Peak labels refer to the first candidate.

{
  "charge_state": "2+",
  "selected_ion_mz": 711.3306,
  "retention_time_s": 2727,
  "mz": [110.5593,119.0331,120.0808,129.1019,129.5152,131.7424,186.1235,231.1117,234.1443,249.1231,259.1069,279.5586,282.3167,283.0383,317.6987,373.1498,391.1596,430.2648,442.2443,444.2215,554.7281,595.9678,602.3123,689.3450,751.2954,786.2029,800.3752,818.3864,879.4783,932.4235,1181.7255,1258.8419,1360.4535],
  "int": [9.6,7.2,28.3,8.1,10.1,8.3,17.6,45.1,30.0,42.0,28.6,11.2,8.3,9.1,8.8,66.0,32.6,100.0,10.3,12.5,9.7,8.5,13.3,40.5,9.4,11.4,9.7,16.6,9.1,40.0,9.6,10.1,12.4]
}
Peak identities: 234.14 y2 +SK, 430.26 y4 +PV, 602.31 y6 +GD, 689.35 y7 +S, 818.39 y8 +E, 932.42 y9 +N, 391.16 b3 +EFN, 129.10 y1-18, 800.38 y8-18, 259.11 b2-18, 373.15 b3-18, 249.12 a2, 120.08 imm F
Match: EFNVNESGDPVSK
Conf.: 99%
PTMs: none
Calculated monoisotopic mass: 1420.6470 Da
Precursor error: -0.3 ppm
Backbone bonds with an ion: 7 of 12
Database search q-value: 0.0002
Protein: SET nuclear proto-oncogene b (SET, A0A671XVY8)
Protein positions: 141-153
Taxon: Sparus aurata
Measured neutral mass: 1420.647 Da

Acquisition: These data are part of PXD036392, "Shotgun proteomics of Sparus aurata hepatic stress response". Origin (species): Sparus aurata. The proteins had been digested by trypsin. Analysis was carried out on Q Exactive.